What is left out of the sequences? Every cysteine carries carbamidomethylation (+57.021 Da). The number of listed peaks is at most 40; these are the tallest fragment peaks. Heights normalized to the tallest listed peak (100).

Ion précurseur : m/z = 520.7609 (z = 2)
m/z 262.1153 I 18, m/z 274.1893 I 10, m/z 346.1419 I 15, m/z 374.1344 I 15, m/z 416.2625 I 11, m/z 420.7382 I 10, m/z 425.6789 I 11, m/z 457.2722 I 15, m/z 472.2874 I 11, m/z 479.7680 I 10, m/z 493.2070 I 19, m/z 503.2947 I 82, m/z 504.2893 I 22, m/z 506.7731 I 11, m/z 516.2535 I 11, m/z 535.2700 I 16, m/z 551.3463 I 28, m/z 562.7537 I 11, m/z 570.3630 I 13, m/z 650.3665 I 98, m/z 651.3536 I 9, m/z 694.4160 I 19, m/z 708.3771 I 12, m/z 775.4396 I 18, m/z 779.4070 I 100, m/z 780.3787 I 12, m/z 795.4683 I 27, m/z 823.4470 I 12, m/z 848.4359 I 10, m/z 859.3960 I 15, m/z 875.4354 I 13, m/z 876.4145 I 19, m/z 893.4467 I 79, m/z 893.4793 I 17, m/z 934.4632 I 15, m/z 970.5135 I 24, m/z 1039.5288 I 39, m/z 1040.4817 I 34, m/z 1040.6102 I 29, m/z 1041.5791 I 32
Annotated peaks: y3 +LQR at 416.26 | y4 +S at 503.29 | y5 +F at 650.37 | y6 +E at 779.41 | y7 +N at 893.45 | b2 +FN at 262.12 | y7-H2O at 875.44 | y7-NH3 at 876.41 | b3-NH3 at 374.13
Candidate: FNEFSLQR - 99%
Modifications: none; Mass error: -1.4 ppm; Intensity explained: 45%; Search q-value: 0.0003; Protein: Glucose-6-phosphate isomerase (pgi, A0A3M7TDS9); Observed mass: 1039.507 Da; Residues the ladder does not order: L6-R8

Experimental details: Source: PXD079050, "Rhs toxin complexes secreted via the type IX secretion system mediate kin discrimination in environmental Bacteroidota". Organism of origin: Chryseobacterium nematophagum. Sample conditions: material: culture supernatant (secreted proteins); time: overnight culture; extract: TCA precipitation. Proteins were proteolysed with trypsin. Source instrument: timsTOF HT.